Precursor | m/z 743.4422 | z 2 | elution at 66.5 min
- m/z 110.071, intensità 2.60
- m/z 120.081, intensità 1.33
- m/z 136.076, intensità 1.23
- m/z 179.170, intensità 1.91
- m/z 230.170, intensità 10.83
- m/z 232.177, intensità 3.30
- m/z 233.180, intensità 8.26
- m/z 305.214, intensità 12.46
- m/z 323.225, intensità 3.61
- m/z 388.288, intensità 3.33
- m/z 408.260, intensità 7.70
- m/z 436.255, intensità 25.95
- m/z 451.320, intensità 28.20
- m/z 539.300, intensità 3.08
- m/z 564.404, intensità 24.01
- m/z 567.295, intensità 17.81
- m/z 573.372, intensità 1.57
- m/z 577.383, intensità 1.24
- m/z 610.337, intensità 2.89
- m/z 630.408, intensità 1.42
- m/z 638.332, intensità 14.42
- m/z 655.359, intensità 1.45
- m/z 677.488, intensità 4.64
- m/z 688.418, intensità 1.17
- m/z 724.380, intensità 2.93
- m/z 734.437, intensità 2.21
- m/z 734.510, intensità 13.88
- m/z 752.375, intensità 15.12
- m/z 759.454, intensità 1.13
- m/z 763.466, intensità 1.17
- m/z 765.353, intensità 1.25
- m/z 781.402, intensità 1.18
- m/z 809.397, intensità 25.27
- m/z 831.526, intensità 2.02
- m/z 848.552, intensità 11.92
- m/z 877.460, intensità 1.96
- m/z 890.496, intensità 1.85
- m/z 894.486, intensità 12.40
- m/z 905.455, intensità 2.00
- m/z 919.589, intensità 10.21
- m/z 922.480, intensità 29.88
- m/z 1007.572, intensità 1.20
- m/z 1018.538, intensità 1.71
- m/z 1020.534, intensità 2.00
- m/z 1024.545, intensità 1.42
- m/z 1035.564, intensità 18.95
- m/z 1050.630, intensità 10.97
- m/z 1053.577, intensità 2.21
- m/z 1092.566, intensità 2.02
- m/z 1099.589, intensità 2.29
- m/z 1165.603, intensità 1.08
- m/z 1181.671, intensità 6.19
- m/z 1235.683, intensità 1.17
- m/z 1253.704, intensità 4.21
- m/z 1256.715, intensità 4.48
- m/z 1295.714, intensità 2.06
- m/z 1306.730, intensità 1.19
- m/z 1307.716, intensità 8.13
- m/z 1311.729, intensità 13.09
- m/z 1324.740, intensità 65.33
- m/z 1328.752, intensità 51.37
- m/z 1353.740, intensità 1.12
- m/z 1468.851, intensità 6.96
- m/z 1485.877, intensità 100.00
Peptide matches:
* (+304.21)-MMANGILK(+304.21), 99%
Mods: a TMTpro tag on the N-terminus and a TMTpro tag on K8 | Elemental formula: C53[13C]14H118N12[15N]4O16S2 | Precursor error: -0.4 ppm | Cleavages seen: 7 of 7 | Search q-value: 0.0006 | From protein: Adenosylhomocysteinase (Ahcy, P10760)
Interpreted peaks: 305.214 tag ion, 408.260 a1, 436.255 b1, 451.320 y1, 539.300 a2, 564.404 y2, 567.295 b2, 610.337 a3, 638.332 b3, 677.488 y3, 724.380 a4, 734.437 prec-H2O^2, 734.510 y4, 752.375 b4, 781.402 a5, 809.397 b5, 831.526 y5-NH3, 848.552 y5, 894.486 a6, 905.455 b6-NH3, 919.589 y6, 922.480 b6, 1007.572 a7, 1018.538 b7-NH3, 1035.564 b7, 1050.630 y7, 1485.877 prec

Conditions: The sample was obtained from Rattus norvegicus. Conditions of this sample: material: hippocampus; time: aged (70 weeks old at start); tmt mix: ethanol gavage and water gavage rats; fraction: 19. For digestion, trypsin was used. Instrument for these spectra: Q Exactive HF.